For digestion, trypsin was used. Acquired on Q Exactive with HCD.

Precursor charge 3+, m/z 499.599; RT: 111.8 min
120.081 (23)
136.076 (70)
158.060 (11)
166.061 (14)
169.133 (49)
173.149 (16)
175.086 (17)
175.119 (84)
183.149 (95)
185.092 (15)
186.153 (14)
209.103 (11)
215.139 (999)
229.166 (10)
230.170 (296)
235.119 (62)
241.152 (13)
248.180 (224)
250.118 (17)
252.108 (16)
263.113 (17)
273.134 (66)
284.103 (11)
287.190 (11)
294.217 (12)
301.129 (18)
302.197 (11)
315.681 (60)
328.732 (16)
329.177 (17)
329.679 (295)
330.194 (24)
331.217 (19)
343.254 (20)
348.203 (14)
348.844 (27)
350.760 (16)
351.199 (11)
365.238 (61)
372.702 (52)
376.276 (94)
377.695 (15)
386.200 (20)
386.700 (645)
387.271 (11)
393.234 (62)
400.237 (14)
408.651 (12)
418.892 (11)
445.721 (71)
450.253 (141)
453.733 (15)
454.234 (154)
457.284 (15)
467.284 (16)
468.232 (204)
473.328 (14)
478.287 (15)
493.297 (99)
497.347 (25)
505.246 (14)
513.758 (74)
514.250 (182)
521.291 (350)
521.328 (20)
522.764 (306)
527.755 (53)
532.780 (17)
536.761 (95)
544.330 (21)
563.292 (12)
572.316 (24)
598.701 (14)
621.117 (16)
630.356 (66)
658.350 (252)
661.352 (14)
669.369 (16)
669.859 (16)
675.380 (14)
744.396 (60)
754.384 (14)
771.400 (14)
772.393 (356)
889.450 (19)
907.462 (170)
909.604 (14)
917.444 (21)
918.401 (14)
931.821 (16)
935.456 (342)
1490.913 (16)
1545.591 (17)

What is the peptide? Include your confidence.
(+229.16)-YGAHNYHPLPV
Probability correct: 0.99
Lower-ranked matches: none

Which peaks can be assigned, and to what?
136.076  imm(Y)
209.103  int. AH
215.139  y2+
230.170  intact tag
235.119  int. HP
252.108  int. HN
273.134  int. YH-CO
301.129  int. YH
329.679  b4++
348.203  int. HPL
365.238  a1+
377.695  b5-H2O++
386.700  b5++
393.234  b1+
450.253  b2+
468.232  b6++
493.297  a3+
521.291  b3+
527.755  b7-H2O++
536.761  b7++
630.356  a4+
658.350  b4+
744.396  a5+
754.384  b5-H2O+
772.393  b5+
907.462  a6+
917.444  b6-H2O+
935.456  b6+